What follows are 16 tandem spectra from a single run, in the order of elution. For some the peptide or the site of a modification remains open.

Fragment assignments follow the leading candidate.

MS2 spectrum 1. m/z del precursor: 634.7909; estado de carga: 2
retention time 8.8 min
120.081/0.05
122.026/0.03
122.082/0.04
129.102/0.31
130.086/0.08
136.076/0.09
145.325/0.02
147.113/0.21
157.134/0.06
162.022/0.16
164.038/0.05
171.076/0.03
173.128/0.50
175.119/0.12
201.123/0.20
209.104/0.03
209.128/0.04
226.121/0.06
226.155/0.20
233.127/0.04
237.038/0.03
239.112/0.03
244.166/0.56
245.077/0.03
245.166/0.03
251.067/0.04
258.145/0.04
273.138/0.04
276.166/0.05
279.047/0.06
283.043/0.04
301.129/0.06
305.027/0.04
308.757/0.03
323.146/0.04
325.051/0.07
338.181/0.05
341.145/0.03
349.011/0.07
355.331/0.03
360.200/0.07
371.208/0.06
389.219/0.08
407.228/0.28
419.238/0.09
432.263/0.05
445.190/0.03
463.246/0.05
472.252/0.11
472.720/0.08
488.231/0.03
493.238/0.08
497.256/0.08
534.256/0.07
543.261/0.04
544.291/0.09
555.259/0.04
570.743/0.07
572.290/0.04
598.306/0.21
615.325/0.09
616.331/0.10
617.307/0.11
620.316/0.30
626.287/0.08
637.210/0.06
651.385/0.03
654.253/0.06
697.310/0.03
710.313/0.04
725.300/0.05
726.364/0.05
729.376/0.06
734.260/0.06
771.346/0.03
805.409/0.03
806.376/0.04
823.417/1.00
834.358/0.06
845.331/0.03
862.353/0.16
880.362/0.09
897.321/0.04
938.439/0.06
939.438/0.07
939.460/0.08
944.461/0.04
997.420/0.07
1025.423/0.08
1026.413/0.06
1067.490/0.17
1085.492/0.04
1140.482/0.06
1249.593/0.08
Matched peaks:
129.102,y1-H2O
130.086,y1-NH3
136.076,immonium Y
147.113,y1
209.128,b2-NH3
226.155,b2
244.166,y2
323.146,int. NAH
371.208,b3-H2O
389.219,b3
407.228,y3
544.291,y4
570.743,y9++
615.325,y5
654.253,b5
725.300,b6
734.260,int. PYC(+47.98)NAH
834.358,a7
845.331,b7-NH3
862.353,b7
880.362,y7
997.420,a8
1025.423,b8
1140.482,y9
ID: KPYC(+47.98)NAHYPK (probable)
Monoisotopic mass: 1267.5656 Da; Error: +1.3 ppm; Neutral mass: 1267.567 Da

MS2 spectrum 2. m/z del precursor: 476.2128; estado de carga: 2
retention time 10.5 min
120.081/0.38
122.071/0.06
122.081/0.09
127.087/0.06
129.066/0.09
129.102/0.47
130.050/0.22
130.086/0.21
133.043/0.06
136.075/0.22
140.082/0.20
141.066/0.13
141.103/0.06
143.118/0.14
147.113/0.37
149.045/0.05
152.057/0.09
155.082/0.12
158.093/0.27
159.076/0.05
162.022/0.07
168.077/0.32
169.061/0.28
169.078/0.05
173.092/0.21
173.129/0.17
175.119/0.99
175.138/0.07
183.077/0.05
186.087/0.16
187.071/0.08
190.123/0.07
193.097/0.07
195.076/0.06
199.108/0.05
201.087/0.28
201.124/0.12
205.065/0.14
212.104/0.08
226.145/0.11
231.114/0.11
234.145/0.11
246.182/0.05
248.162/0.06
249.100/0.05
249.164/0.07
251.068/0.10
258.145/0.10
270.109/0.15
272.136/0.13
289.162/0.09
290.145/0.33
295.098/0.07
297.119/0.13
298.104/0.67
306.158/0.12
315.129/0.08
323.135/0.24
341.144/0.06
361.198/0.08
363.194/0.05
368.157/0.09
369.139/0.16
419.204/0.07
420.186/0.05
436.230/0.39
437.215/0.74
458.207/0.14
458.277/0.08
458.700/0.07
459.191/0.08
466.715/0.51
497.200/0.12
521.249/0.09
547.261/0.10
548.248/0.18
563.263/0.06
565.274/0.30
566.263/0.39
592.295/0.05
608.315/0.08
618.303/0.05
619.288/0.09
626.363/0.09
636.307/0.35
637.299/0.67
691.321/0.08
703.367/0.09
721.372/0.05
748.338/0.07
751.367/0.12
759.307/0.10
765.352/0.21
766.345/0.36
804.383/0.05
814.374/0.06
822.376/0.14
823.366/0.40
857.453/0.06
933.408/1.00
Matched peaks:
120.081,immonium F
158.093,a2
159.076,int. GE-CO
168.077,b2-H2O
169.061,b2-NH3
169.078,b2-H2O M+1
173.092,int. EA-CO
175.119,y1
183.077,int. EA-H2O
186.087,b2
187.071,int. GE
201.087,int. EA
272.136,y2-H2O
290.145,y2
297.119,b3-H2O
298.104,b3-NH3
315.129,b3
368.157,b4-H2O
369.139,b4-NH3
419.204,y3-H2O
420.186,y3-NH3
437.215,y3
497.200,b5-H2O
548.248,y4-H2O
566.263,y4
619.288,y5-H2O
637.299,y5
748.338,y6-H2O
759.307,b7-H2O
766.345,y6
823.366,y7
ID: QGEAEFN(+0.98)R (probable)
Monoisotopic mass: 950.4094 Da; Error: +1.8 ppm; Protein match: Alpha-actinin-4 (ACTN4, O43707); Neutral mass: 950.411 Da

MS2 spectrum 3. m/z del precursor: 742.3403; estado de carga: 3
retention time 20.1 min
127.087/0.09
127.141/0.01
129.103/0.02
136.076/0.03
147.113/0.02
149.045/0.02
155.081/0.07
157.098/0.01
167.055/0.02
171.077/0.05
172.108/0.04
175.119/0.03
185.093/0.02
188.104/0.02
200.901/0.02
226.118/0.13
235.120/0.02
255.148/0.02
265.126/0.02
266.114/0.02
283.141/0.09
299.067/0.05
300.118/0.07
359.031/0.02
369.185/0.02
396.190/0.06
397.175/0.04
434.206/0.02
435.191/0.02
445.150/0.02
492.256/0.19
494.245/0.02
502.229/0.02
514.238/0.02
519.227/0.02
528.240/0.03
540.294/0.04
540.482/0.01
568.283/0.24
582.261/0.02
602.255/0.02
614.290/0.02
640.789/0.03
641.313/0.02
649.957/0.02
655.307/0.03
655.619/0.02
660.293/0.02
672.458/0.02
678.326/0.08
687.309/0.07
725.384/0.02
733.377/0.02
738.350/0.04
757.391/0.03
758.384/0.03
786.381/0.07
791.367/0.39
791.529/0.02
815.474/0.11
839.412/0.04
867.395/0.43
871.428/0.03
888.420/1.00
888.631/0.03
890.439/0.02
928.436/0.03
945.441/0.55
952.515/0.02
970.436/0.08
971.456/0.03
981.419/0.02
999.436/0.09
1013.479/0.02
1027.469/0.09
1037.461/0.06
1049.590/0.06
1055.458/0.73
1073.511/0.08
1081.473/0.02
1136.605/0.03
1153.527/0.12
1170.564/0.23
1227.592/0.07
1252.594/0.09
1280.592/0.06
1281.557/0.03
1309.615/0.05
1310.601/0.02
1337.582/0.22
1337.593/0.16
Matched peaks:
127.087,int. GP-CO
155.081,int. GP
157.098,int. AP(+15.99)-CO
171.077,int. GP(+15.99)
175.119,y1
185.093,int. AP(+15.99)
226.118,int. PQ
283.141,int. GPQ
300.118,int. P(+15.99)GE
396.190,y7++
397.175,int. PP(+15.99)GE
434.206,b9++
492.256,y4
519.227,b11-H2O++
528.240,b11++
568.283,b6
614.290,y12++
640.789,b13++
660.293,b14-H2O++
678.326,y6
738.350,b8
791.367,y7
867.395,b9
888.420,y8
945.441,y9
981.419,b10-NH3
1027.469,a11
1037.461,b11-H2O
1055.458,b11
1073.511,y10
1153.527,y11-NH3
1170.564,y11
1227.592,y12
1280.592,b13
1337.593,b14
ID: RGP(+15.99)P(+15.99)GAP(+15.99)GEMGPQGPP(+15.99)GEP(+15.99)GFR (likely)
Neutral mass: 2223.999 Da

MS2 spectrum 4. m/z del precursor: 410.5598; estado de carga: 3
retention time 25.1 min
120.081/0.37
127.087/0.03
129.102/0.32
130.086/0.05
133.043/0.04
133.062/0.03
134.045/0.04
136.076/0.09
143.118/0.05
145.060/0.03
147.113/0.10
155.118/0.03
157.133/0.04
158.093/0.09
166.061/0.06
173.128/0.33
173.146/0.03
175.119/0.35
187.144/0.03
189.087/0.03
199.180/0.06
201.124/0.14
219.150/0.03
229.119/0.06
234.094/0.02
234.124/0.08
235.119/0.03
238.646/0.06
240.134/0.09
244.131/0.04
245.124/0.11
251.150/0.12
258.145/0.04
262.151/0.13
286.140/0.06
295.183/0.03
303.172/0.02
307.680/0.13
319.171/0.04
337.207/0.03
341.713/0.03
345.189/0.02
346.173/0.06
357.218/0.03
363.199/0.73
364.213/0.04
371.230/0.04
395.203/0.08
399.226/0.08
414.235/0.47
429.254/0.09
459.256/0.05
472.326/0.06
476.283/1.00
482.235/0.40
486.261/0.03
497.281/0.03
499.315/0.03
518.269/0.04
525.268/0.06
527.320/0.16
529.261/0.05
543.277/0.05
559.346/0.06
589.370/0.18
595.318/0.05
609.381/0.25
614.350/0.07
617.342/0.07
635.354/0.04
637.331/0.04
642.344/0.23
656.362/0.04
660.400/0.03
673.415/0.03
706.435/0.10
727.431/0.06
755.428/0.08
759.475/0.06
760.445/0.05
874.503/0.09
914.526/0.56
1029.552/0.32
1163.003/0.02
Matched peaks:
158.093,y1-NH3
173.128,a2
175.119,y1
201.124,b2
337.207,y5++
429.254,y7++
673.415,y5
760.445,y6
914.526,y8
1029.552,y9
ID: TVDGPSGK(+14.02)LWR (likely)
Neutral mass: 1228.658 Da
Apparently also in the isolation window: IHPTSVISGYR, 3+, precursor 410.56. Ions: b2 251.150, y3 395.203, y4 482.235, y5 595.318, b6 635.354

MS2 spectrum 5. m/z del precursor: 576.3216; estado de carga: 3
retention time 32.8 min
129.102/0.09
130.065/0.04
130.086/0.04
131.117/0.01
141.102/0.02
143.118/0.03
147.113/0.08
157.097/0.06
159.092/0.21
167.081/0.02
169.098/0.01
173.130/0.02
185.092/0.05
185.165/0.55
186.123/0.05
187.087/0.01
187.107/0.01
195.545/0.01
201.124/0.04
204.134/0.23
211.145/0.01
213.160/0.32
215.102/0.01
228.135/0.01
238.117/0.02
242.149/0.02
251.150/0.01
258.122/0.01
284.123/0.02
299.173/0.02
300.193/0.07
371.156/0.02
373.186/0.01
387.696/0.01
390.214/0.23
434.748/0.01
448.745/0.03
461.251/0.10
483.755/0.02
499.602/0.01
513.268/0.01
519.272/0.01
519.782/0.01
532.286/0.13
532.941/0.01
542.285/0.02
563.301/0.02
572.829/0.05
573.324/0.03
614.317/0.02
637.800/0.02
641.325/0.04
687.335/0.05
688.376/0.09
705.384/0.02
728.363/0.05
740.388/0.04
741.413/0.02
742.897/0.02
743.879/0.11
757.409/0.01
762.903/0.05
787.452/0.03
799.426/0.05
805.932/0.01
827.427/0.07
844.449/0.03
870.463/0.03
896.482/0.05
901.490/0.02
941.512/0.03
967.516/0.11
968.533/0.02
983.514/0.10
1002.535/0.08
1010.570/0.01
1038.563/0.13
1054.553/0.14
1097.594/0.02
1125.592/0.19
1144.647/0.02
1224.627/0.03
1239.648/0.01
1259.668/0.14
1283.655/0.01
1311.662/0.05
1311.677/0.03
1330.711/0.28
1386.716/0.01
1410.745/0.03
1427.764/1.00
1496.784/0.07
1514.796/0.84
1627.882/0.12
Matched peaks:
129.102,y1-H2O
130.086,y1-NH3
141.102,int. PA-CO
143.118,immonium K(ac)
147.113,y1
157.097,int. SP-CO
159.092,immonium W
167.081,int. SP-H2O
169.098,int. PA
173.130,int. LS-CO
185.092,int. SP
185.165,a2
186.123,y2-H2O
187.107,y2-NH3
201.124,int. LS
204.134,y2
213.160,b2
242.149,int. K(+42.01)A
258.122,int. AW
284.123,int. PAD
300.193,b3
371.156,int. SPAD
373.186,y3-NH3
390.214,y3
461.251,y4
513.268,int. PADKT
532.286,y5
572.829,y10++
705.384,y13-H2O++
805.932,y15-NH3++
1144.647,y10
1259.668,y11
1330.711,y12
1410.745,y13-NH3
1427.764,y13
1496.784,y14-H2O
1514.796,y14
1627.882,y15
ID: VLSPADKTNVK(+42.01)AAWGK (possible) or VLSPADK(+42.01)TNVKAAWGK (possible)
Protein match: Hemoglobin subunit alpha (HBA1, P69905); Neutral mass: 1725.943 Da

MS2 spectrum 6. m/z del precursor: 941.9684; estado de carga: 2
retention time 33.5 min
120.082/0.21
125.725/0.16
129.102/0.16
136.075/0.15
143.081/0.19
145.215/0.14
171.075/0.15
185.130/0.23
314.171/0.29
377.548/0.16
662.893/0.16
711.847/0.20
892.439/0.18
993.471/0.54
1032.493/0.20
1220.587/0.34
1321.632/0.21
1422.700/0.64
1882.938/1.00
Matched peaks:
120.082,immonium F
129.102,y1-H2O
185.130,b2
314.171,b3
711.847,y12++
892.439,y7
993.471,y8
1220.587,y10
1321.632,y11
1422.700,y12
1882.938,parent
ID: IAEFTTNLTEEEEK(+14.02)SK (unlikely) or IAEFTTNLTE(+14.02)EEEKSK (unlikely) or IAEFTTNLTEE(+14.02)EEKSK (unlikely) or IAEFTTNLTEEE(+14.02)EKSK (unlikely)
Neutral mass: 1881.922 Da

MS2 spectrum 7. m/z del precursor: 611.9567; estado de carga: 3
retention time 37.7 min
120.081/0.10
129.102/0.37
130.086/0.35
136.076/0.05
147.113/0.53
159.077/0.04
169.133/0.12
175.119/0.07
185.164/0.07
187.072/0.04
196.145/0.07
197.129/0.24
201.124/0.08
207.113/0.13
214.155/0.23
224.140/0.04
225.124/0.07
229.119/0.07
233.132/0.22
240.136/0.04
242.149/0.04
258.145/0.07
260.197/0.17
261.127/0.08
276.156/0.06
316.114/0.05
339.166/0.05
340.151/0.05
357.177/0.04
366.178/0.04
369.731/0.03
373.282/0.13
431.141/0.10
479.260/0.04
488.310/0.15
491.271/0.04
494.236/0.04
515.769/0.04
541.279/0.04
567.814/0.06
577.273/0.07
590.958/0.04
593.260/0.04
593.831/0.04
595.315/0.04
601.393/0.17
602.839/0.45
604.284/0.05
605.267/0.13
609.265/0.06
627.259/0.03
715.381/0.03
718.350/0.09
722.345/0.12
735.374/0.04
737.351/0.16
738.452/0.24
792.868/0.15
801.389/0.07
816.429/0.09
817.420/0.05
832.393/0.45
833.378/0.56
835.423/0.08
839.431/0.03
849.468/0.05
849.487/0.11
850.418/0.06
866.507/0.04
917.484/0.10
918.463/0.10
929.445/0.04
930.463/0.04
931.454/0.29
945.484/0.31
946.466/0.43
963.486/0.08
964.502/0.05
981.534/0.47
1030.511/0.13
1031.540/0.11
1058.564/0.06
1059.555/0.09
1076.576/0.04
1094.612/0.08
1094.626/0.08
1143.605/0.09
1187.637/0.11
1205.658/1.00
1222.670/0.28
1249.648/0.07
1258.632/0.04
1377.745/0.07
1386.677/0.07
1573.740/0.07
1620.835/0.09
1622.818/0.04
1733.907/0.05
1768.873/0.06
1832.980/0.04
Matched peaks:
129.102,y1-H2O
130.086,y1-NH3
147.113,y1
197.129,b2-CH4SO
233.132,a2
258.145,y2-H2O
261.127,b2
276.156,y2
515.769,y9++
715.381,y6
722.345,b13++
816.429,y7
931.454,y8
1030.511,y9
1143.605,y10
1258.632,y11
1573.740,y14
ID: M(+15.99)LDAEDIVN(+0.98)TARPDEK (confident)
Monoisotopic mass: 1832.8462 Da; Error: +1.1 ppm; Protein match: Alpha-actinin-4 (ACTN4, O43707); Neutral mass: 1832.848 Da

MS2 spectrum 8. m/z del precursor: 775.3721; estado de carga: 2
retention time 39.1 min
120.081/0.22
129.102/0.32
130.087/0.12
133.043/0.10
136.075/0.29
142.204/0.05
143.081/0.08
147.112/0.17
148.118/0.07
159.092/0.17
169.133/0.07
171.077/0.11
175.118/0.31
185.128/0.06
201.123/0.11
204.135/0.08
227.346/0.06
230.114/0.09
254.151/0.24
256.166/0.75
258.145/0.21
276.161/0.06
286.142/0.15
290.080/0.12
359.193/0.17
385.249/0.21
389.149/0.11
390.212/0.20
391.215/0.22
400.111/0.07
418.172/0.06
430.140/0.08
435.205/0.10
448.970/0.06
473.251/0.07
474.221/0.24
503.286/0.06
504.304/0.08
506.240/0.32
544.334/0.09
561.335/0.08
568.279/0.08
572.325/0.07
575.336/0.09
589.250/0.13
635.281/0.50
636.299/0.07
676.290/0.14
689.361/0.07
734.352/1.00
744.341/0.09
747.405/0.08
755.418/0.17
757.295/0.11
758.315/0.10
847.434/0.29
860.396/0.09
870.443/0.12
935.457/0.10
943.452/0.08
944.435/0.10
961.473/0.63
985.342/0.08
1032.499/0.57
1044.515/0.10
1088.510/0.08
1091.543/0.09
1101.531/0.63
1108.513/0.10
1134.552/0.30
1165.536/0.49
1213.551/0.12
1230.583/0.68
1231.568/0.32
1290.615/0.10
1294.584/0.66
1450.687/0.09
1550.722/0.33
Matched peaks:
175.118,y1
256.166,b2
418.172,y3-NH3
435.205,y3
506.240,y4
635.281,y5
734.352,y6
847.434,y7
961.473,y8
1044.515,b9
1101.531,y10-CH4SO
1108.513,y9
1165.536,y10
1230.583,y11-CH4SO
1294.584,y11
1450.687,y12
ID: VK(+27.99)EGM(+15.99)NIVEAMER (probable)
Monoisotopic mass: 1548.7276 Da; Error: +1.3 ppm; Protein match: Peptidyl-prolyl cis-trans isomerase A (PPIA, P62937); Neutral mass: 1548.730 Da

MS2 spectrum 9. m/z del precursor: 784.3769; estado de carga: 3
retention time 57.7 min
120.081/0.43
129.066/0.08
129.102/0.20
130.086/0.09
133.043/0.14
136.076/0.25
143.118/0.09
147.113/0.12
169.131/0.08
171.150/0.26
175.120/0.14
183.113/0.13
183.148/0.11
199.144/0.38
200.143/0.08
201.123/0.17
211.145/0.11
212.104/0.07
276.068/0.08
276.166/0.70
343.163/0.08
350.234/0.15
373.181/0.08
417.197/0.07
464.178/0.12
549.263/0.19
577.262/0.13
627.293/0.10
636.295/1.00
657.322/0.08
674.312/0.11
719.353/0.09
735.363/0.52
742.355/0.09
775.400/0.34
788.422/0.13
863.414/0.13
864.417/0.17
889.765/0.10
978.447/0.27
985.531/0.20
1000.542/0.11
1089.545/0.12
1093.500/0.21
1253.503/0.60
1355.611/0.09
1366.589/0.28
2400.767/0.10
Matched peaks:
120.081,immonium F
133.043,immonium C(cam)
171.150,a2
175.120,y1
183.113,int. IS-H2O
183.148,int. PL-CO
199.144,b2
201.123,int. IS
211.145,int. PL
276.166,y2
343.163,int. N(+0.98)QV
373.181,y3-H2O
549.263,y5
636.295,y6
735.363,y7
775.400,b8
863.414,y8
978.447,y9
985.531,b10
1253.503,y11
1366.589,y12
ID: VVISGFGDPLIC(+57.02)DN(+0.98)QVSTGDTR (likely) or VVISGFGDPLIC(+57.02)DNQ(+0.98)VSTGDTR (unlikely)
Protein match: Agrin (AGRN, O00468); Neutral mass: 2350.109 Da

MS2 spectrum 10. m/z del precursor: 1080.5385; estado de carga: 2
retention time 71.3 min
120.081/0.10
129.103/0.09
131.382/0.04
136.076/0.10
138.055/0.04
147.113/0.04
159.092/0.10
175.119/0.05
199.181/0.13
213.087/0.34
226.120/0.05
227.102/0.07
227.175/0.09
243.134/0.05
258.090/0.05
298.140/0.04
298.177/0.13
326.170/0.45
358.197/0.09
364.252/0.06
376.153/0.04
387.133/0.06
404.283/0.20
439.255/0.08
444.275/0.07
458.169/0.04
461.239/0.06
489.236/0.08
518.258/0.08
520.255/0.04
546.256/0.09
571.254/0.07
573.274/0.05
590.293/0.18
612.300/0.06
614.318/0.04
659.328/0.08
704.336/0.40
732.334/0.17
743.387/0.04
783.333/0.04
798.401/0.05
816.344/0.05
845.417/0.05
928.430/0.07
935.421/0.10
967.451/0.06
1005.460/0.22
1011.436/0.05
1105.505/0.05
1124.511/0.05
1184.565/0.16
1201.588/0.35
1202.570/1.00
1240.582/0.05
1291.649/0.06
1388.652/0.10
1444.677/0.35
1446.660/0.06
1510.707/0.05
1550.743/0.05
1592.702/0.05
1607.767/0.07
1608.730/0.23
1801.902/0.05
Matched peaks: no ion series assigned
ID: unassigned
Neutral mass: 2159.062 Da

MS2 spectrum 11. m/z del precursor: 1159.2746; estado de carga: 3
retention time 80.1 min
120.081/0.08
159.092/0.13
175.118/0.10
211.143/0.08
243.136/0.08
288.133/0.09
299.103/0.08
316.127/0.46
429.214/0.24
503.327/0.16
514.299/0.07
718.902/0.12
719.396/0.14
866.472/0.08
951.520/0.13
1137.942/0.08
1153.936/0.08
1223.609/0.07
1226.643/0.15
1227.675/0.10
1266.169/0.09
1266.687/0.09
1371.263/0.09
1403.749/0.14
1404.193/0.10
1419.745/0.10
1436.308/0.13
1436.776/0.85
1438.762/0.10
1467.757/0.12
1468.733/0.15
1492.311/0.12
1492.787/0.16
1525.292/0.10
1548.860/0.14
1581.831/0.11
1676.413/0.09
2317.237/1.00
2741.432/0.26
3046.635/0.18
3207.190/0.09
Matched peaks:
120.081,immonium F
159.092,immonium W
175.118,y1
211.143,int. PI
288.133,a2
316.127,b2
429.214,b3
503.327,y4
718.902,y12++
951.520,y8
1226.643,y10
1266.169,y22++
1403.749,y24++
1419.745,y12-NH3
1436.776,y12
1467.757,y25++
ID: WELLQQM(+15.99)NVGTRPIN(+0.98)LEPIFQGYIDSLKR (unlikely) or WELLQQM(+15.99)N(+0.98)VGTRPINLEPIFQGYIDSLKR (unlikely) or WELLQ(+0.98)QM(+15.99)NVGTRPINLEPIFQGYIDSLKR (unlikely) or WELLQQ(+0.98)M(+15.99)NVGTRPINLEPIFQGYIDSLKR (unlikely)
Neutral mass: 3474.802 Da

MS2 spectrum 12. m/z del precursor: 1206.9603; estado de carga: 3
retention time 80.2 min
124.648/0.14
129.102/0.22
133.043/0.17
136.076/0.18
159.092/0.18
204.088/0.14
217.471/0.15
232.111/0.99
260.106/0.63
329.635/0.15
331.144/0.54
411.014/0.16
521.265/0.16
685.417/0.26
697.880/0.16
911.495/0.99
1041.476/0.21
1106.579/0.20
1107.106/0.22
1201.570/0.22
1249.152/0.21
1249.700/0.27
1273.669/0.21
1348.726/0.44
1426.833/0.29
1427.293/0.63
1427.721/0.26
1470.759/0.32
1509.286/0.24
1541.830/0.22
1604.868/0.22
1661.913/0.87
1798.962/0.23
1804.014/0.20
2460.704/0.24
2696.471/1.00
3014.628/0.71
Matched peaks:
129.102,y1-H2O
133.043,a1
136.076,immonium Y
159.092,immonium W
232.111,a2
260.106,b2
331.144,b3
911.495,y8
1107.106,y21++
1249.700,y24++
1427.293,y28++
1661.913,y16
1798.962,y17
ID: C(+57.02)VASNAYGVAQSVVN(+0.98)LSVHGPPTVSVLPEGPVWVK (possible)
Neutral mass: 3617.859 Da

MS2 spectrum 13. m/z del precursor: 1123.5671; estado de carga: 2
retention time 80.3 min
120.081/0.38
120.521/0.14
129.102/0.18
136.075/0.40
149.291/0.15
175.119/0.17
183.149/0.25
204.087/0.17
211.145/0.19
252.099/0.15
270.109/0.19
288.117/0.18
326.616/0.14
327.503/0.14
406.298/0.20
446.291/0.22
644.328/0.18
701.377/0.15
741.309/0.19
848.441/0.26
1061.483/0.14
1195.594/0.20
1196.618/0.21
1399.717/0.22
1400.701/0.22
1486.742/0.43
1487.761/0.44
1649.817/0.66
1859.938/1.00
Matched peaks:
120.081,immonium F
136.075,immonium Y
175.119,y1
183.149,int. PL-CO
211.145,int. PL
270.109,b3-H2O
288.117,b3
701.377,y6
848.441,y7
1399.717,y12
1486.742,y13
1649.817,y14
1859.938,y16
ID: EGTVPLYSGFSFLFVQGNQR (probable)
Monoisotopic mass: 2245.1168 Da; Error: +1.3 ppm; Protein match: Collagen alpha-3(IV) chain (COL4A3, Q01955); Neutral mass: 2245.120 Da

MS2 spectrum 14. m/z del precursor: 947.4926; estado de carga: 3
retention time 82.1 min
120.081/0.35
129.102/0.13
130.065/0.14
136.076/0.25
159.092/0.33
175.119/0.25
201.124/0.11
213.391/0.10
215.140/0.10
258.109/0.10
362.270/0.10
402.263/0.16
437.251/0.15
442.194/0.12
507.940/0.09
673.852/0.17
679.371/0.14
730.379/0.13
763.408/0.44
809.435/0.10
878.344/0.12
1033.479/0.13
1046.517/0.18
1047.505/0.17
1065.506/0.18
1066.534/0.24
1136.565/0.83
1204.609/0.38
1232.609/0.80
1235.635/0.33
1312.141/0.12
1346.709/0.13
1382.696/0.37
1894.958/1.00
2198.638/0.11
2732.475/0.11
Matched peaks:
120.081,immonium F
136.076,immonium Y
159.092,immonium W
175.119,y1
258.109,int. EQ
437.251,y3
679.371,y5
763.408,b7
1046.517,b10
1047.505,y8-H2O
1065.506,y8
1136.565,y9
1204.609,a11
1232.609,b11
1235.635,y10
1382.696,y11
ID: LGQVHEVPEGWLIFVAEQEELYVR (probable)
Monoisotopic mass: 2839.4545 Da; Error: +0.5 ppm; Protein match: Collagen alpha-1(XVIII) chain (COL18A1, P39060); Neutral mass: 2839.456 Da

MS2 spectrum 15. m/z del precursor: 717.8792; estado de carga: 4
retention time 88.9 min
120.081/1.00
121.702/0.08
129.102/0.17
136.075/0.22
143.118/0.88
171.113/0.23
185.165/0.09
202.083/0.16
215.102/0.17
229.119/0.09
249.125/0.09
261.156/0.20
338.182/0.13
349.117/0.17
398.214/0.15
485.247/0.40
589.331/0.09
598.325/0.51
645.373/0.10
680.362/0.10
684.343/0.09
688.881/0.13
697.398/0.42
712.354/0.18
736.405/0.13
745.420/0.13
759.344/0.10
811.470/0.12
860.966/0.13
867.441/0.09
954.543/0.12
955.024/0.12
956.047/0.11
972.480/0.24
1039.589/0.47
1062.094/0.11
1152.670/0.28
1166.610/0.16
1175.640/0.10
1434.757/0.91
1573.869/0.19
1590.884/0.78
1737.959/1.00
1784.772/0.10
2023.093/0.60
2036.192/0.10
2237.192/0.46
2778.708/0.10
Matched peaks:
120.081,immonium F
129.102,y1-H2O
143.118,a2
171.113,b2
202.083,int. SN
215.102,int. DV
229.119,int. LD
249.125,int. FT
261.156,y2
338.182,int. LSH
349.117,int. SNM(+15.99)
398.214,y3
485.247,y4
598.325,y5
645.373,y11++
688.881,y12++
697.398,y6
745.420,y13++
860.966,y15-NH3++
954.543,y17++
1039.589,y9
1152.670,y10
1175.640,y21++
1434.757,parent++
1573.869,y14-NH3
1590.884,y14
1737.959,y15
2023.093,y18
2237.192,y20
ID: GISNM(+15.99)LDVN(+0.98)GLFTLSHITQLVLSHNK (likely)
Neutral mass: 2867.488 Da

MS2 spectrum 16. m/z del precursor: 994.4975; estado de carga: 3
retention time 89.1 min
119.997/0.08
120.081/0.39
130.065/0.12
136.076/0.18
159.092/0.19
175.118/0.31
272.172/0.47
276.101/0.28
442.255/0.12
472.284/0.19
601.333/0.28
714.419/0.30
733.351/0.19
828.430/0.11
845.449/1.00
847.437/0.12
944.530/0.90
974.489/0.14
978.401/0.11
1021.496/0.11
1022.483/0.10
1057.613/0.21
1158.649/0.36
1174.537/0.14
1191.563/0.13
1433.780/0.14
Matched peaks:
120.081,immonium F
159.092,immonium W
175.118,y1
272.172,y2
276.101,b3
472.284,y4
601.333,y5
714.419,y6
733.351,b8
828.430,b9-H2O
845.449,y7
944.530,y8
974.489,b10
1057.613,y9
1158.649,y10
1433.780,y12
ID: AGM(+15.99)VSTGLIQN(+0.98)GDWTFQTLVMLETVPR (probable)
Monoisotopic mass: 2980.4674 Da; Error: +1.1 ppm; Protein match: HLA class II histocompatibility antigen, DRB1 beta chain (HLA-DRB1, P01911); Neutral mass: 2980.471 Da

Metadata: Sample source (organism): Homo sapiens. Recorded for this sample: material: laser-microdissected glomeruli (FFPE kidney biopsy). Proteins were subjected to digestion with trypsin.